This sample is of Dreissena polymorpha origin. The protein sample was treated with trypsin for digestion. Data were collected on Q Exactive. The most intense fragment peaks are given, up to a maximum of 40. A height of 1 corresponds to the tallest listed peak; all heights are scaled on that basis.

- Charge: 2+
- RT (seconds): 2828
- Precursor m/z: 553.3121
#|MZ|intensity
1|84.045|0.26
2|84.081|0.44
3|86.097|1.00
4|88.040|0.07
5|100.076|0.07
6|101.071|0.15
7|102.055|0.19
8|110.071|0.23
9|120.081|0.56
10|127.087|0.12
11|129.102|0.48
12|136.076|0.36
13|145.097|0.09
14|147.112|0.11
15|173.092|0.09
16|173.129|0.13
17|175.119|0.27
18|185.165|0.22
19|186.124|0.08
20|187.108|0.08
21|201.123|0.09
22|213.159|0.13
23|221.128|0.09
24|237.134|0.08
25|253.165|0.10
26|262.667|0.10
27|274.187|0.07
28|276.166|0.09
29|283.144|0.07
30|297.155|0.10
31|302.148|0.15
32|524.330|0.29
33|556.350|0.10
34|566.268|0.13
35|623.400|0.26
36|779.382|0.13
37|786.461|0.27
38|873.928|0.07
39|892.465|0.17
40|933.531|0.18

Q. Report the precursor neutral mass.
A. The neutral mass is 1104.610 Da, from (m/z − 1.00728) × 2.

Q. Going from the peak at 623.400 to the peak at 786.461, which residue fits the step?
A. The gap equals 163.061 and corresponds to tyrosine (Y), which has a residue mass of 163.063.

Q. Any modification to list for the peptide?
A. No reportable modification.

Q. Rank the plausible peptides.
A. ATFYVHVLR [confident, 99%]

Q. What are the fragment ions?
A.
* 175.119 = y1 +R
* 524.330 = y4 +HVL
* 262.667 = y4^2
* 623.400 = y5 +V
* 786.461 = y6 +Y
* 933.531 = y7 +F
* 173.092 = b2 +AT
* 302.148 = b3-H2O
* 145.097 = a2
* 185.165 = int VL-CO
* 213.159 = int VL
* 237.134 = int VH
* 86.097 = imm L/I
* 110.071 = imm H
* 120.081 = imm F
* 136.076 = imm Y

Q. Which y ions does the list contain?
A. y1, y4, y5, y6 and y7.

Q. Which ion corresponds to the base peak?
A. The peak at m/z 86.097 is imm L/I: the immonium ion of leucine or isoleucine.

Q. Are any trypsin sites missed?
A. None were missed.

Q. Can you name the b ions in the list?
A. b2.